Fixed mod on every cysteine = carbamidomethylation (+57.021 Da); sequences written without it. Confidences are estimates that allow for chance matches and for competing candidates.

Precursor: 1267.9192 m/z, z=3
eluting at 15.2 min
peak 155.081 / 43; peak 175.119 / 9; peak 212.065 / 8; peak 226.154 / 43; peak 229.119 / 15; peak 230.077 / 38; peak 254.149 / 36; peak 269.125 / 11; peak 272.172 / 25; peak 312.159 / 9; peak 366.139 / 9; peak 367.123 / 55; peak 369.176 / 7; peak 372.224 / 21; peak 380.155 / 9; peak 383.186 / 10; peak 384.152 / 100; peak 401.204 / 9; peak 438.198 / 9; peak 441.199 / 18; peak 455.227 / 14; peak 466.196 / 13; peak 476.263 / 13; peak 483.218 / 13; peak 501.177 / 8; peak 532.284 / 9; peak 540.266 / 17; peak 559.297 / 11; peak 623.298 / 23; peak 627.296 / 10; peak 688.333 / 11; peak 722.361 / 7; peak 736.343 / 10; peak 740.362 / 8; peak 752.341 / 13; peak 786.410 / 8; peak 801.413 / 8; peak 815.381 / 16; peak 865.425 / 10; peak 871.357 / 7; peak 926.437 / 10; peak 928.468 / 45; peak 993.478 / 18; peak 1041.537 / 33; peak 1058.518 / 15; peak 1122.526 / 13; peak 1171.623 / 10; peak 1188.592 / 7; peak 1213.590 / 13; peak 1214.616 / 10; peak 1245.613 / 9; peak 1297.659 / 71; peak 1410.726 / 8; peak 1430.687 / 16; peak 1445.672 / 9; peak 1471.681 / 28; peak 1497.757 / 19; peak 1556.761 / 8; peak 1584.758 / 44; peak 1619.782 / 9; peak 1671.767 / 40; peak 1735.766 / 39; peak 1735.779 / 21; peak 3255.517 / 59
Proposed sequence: DNPGVPGNAGPPSHIIGDEEIPENCLEQLEM[Oxidation]GFPR
Probability correct: 0.90
Molecular formula: C162H249N45O57S2 | Calculated mass: 3800.7410 Da | Precursor mass error: -1.4 ppm | Bonds covered: 12 of 34 | Observed mass: 3800.736 Da
Ions assigned:
| m/z | ion |
|---|---|
| 175.119 | y1 |
| 272.172 | y2 |
| 476.263 | y4 |
| 623.298 | y5 |
| 752.341 | y6 |
| 865.425 | y7 |
| 993.478 | y8 |
| 1122.526 | y9 |
| 1735.779 | y14 |
| 230.077 | b2 |
| 384.152 | b4 |
| 483.218 | b5 |
| 559.297 | y5-CH4SO |
| 212.065 | b2-H2O |
| 366.139 | b4-H2O |
| 367.123 | b4-NH3 |
| 466.196 | b5-NH3 |
| 455.227 | a5 |
| 254.149 | PGV internal |
| 269.125 | NPG internal |
| 501.177 | PENC internal |
| 532.284 | PPSHI internal |

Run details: The protease here was trypsin. Recorded on Orbitrap Fusion Lumos.